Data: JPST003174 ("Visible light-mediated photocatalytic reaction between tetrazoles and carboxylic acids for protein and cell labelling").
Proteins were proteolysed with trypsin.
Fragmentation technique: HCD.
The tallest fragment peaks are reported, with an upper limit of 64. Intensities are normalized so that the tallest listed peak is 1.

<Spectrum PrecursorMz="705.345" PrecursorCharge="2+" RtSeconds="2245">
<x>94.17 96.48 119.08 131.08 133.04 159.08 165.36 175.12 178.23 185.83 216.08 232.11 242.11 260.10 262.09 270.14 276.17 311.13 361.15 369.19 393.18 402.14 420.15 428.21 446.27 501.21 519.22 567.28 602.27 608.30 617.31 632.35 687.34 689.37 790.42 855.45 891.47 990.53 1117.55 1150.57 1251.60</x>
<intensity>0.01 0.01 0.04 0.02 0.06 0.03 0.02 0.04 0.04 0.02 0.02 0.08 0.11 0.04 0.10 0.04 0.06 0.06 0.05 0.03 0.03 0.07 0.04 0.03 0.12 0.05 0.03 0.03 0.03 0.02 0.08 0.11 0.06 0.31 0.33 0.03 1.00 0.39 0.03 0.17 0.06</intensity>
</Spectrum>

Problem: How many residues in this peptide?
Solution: Number of residues: 13.

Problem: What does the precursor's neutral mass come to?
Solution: M = (m/z − 1.00728) × 2 = 1408.675 Da.

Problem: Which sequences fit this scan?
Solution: GTTC(cam)VTTGWGLTR
Match confidence: 99%

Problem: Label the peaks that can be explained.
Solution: 131.08: a2, 133.04: C(cam) immonium, 159.08: b2, 175.12: y1, 232.11: int. C(cam)V-CO, 242.11: b3-H2O, 260.10: int. C(cam)V, 262.09: int. TC(cam), 276.17: y2, 361.15: int. TC(cam)V, 402.14: b4-H2O, 420.15: b4, 446.27: y4, 501.21: b5-H2O, 519.22: b5, 567.28: y10-NH3^2+, 617.31: y11-H2O^2+, 632.35: y5, 689.37: y6, 790.42: y7, 891.47: y8, 990.53: y9, 1150.57: y10

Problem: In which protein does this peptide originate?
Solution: Chymotrypsinogen A (P00766, Bos taurus), residues 133 to 145 (not unique: other genes encoding it, 1).

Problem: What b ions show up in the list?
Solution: b2, b4 and b5.